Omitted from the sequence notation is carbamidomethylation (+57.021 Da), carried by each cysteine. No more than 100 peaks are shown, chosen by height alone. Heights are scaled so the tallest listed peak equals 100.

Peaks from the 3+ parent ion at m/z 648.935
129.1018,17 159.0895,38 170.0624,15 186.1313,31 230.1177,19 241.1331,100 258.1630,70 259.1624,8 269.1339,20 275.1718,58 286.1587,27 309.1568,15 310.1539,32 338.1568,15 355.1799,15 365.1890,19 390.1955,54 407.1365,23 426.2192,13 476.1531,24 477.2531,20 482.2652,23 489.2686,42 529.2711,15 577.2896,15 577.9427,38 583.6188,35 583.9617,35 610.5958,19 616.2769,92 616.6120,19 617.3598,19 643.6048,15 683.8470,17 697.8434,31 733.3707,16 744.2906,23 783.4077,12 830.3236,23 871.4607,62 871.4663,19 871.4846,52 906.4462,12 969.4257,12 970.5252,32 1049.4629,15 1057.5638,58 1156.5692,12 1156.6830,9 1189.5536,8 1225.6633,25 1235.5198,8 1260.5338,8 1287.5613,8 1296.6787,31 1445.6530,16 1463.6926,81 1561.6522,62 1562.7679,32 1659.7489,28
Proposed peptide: WVS(ph)AS(ph)VSVGS(ph)QKVDAGK - fairly confident, 95%
Formula: C74H124N21O34P3
Matched intensity: 43%
Cleavages seen: 6 of 16
Precursor neutral mass: 1943.783 Da
Interpreted peaks:
y1-18	129.10
immonium W	159.09
a2	258.16
y3	275.17
b2	286.16
b3-98	355.18
y4	390.20
b4-98	426.22
y5	489.27
precursor-98(3+)	616.28
precursor-98(3+) isotope	616.61
y6	617.36
y14-98(2+)	697.84
y15(2+)	830.32
y9-98	871.46
y9	969.43
y10-98	970.53
y11-98	1057.56
y15-98	1561.65

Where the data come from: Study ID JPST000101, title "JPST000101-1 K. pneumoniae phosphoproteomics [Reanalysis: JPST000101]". Source species: Klebsiella pneumoniae. The sample: extract: phosphopeptide enrichment. Protease for the digest: trypsin. MS/MS acquired on TripleTOF 5600.